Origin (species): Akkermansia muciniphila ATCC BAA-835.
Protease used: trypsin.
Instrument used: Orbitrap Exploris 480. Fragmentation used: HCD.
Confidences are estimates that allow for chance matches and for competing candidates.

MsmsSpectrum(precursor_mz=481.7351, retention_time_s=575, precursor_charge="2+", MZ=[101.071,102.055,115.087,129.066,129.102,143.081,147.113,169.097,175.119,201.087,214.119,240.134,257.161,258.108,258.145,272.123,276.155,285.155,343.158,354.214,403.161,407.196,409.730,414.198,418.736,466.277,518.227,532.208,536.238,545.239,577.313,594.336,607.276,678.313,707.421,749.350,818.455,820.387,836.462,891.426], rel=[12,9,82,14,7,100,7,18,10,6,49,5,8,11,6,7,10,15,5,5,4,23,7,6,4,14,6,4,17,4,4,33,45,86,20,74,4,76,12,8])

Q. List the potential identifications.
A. AAAAAAEMEK
Confidence in the match: 0.99

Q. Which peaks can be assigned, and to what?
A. 102.055 -> E immonium; 115.087 -> a2; 129.102 -> y1-H2O; 143.081 -> b2; 147.113 -> y1; 201.087 -> internal-AE; 214.119 -> b3; 257.161 -> a4; 258.145 -> y2-H2O; 272.123 -> internal-AAE; 276.155 -> y2; 285.155 -> b4; 403.161 -> internal-AAEM; 407.196 -> y3; 518.227 -> y4-H2O; 536.238 -> y4; 607.276 -> y5; 678.313 -> y6; 749.350 -> y7; 820.387 -> y8; 891.426 -> y9

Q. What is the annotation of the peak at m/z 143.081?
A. The annotation at m/z 143.081 is b2, which stands for the first 2 residues (AA), charge 1+.

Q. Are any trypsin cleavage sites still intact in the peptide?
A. It has none.